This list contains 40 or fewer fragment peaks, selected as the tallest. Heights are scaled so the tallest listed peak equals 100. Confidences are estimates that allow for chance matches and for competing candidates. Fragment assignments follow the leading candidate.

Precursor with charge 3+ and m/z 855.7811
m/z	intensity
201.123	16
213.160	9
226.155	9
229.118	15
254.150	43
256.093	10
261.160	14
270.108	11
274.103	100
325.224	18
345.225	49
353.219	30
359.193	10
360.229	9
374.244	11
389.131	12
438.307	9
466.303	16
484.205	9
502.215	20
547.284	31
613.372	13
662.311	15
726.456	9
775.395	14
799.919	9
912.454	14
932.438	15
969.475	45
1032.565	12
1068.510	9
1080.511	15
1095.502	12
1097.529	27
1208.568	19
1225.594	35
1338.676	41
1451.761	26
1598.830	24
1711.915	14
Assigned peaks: 345.225 = y3; 547.284 = y5; 662.311 = y6; 775.395 = y7; 912.454 = y8; 969.475 = y9; 1097.529 = y10; 1225.594 = y11; 1338.676 = y12; 1451.761 = y13; 1598.830 = y14; 799.919 = y14++; 1711.915 = y15; 1032.565 = y19++; 274.103 = b3; 502.215 = b5; 1080.511 = y10-NH3; 1208.568 = y11-NH3; 256.093 = b3-H2O; 484.205 = b5-H2O; 201.123 = int(DL-CO); 213.160 = int(VL); 229.118 = int(DL); 254.150 = int(PGV); 261.160 = int(LF); 270.108 = int(DPG); 353.219 = int(PGVV); 360.229 = int(VLF); 374.244 = int(LFL); 466.303 = int(PGVVL); 613.372 = int(PGVVLF)
Candidate: TGDLDPGVVLFLLQQGHLDSDGLR
Certainty: 0.99
Lower-ranked matches: none
Modifications: none
Elemental formula: C113H181N31O37
Explained intensity: 87%
Cleavages seen: 14 of 23
Species: Chlorobaculum tepidum
Neutral mass: 2564.321 Da
Residues whose order the peaks leave open: T1-D3, L4-D5, P6-V9, S20-D21, G22-R24

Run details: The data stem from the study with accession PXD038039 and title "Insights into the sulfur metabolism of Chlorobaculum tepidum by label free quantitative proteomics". The sample derives from Chlorobaculum tepidum TLS. Experimental condition: material: whole cell lysate; time: 40 hours post incubation. Proteolytic enzyme: trypsin. Dissociation method: HCD.